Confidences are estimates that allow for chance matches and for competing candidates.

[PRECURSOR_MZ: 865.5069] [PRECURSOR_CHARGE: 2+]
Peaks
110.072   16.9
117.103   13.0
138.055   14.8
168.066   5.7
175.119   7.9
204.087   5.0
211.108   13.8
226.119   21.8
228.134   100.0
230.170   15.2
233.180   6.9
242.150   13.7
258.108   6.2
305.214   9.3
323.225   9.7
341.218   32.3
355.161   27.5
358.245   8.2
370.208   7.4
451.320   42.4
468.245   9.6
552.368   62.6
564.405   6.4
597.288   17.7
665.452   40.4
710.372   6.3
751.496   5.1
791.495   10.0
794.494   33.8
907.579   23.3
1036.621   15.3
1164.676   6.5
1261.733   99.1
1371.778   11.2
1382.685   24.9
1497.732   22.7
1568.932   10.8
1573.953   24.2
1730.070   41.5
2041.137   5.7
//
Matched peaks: 451.320 is y1, 552.368 is y2, 665.452 is y3, 794.494 is y4, 907.579 is y5, 1036.621 is y6, 1164.676 is y7, 1261.733 is y8, 228.134 is b2, 341.218 is b3, 1371.778 is y9-H2O, 211.108 is b2-NH3, 226.119 is internal QP, 242.150 is internal QL, 258.108 is internal QE, 355.161 is internal PQE, 370.208 is internal QLQ, 468.245 is internal PQEL, 597.288 is internal PQELE, 710.372 is internal PQELEI, 305.214 is cleaved tag
Rank 1: VQLQPQELEITK[+304.2071], high
PTMs: a TMTpro tag on K12
Elemental formula: C71[13C]7H133N17[15N]2O24
Calculated monoisotopic mass: 1728.9946 Da
Precursor mass error: +2.7 ppm
Explained intensity: 70%
From protein: Cytochrome b-c1 complex subunit 2, mitochondrial (LOC103062051, A0A9F5IWR1)
Residues: 32-43
Organism: Python bivittatus
Measured neutral mass: 1728.999 Da

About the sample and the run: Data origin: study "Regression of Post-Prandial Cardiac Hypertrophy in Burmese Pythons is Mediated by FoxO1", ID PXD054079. Organism of origin: Python bivittatus. Recorded for this sample: material: heart ventricle tissue; mixed: pooled feeding timepoints (TMT multiplex). The proteins underwent trypsin digestion. MS/MS acquired on Q Exactive HF-X. Where isotope peaks gave a fragment's charge, it was converted to its singly charged m/z.